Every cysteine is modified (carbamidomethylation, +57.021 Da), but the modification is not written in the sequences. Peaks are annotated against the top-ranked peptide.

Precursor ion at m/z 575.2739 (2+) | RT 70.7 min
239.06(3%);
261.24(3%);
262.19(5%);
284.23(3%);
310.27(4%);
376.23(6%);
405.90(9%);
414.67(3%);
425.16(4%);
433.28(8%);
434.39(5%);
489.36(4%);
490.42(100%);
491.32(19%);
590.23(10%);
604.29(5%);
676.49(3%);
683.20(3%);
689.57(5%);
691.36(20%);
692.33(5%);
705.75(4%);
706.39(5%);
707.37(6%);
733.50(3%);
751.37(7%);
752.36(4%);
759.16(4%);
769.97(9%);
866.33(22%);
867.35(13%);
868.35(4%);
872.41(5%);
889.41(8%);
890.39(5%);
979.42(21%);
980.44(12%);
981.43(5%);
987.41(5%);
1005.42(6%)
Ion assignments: {"y3": 261.24, "y4": 376.23, "y5": 489.36, "y6": 604.29, "y7": 751.37, "y8": 866.33, "y9": 979.42, "y9++": 490.42, "b3": 284.23, "b8": 889.41, "y7 isotope": 752.36, "y8 isotope": 867.35, "b8 isotope": 890.39, "y9 isotope": 980.44}
Peptide call: AVLDM(+15.99)DLDGGK, 99%
PTMs: oxidation on M5 | Chemical formula: C47H80N12O19S | Backbone bonds with an ion: 7 of 10 | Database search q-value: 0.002 | Measured neutral mass: 1148.533 Da | Residues the ladder does not order: A1-V2, G9-K11

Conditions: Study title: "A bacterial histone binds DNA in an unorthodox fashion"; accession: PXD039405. Sample details: organism: Bdellovibrio bacteriovorus; material: cells; extract: sucrose gradient top fraction (soluble cytosolic proteins); method: LTQ Orbitrap Velos, CID, 120 min stepped gradient. Cleaved with trypsin. Fragmentation method: CID. Expect fragment mass errors of up to 0.5 m/z.